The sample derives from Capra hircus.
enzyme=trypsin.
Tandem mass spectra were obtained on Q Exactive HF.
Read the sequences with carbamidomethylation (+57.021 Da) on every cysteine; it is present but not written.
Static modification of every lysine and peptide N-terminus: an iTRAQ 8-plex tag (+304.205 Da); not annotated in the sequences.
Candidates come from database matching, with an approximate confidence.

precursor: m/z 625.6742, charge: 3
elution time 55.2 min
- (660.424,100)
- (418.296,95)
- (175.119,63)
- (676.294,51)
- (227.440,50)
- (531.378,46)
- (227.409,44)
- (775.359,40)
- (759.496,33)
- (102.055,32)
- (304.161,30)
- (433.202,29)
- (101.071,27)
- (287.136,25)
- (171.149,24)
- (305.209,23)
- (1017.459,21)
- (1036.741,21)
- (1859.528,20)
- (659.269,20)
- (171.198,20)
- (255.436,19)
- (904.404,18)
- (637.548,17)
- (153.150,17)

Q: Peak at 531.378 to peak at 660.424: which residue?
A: The difference is 129.046, which corresponds to glutamate (E), residue mass 129.043.

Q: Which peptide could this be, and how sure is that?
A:
  ILEVVNQVQDEER 99%

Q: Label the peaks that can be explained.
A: b3 = 660.424, b1 = 418.296, y1 = 175.119, y5 = 676.294, b2 = 531.378, y6 = 775.359, b4 = 759.496, immonium E = 102.055, y2 = 304.161, y3 = 433.202, immonium Q = 101.071, y2-NH3 = 287.136, y8 = 1017.459, y5-NH3 = 659.269

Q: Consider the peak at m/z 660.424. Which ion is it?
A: Ion b3 is the peak at m/z 660.424: the first 3 residues (ILE), charge 1+.

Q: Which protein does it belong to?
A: Endonuclease domain containing 1 (ENDOD1, A0A452EH56), residues 282 to 294 (shared; other genes: 1).

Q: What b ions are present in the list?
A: b1, b2, b3 and b4.

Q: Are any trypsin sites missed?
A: No missed sites.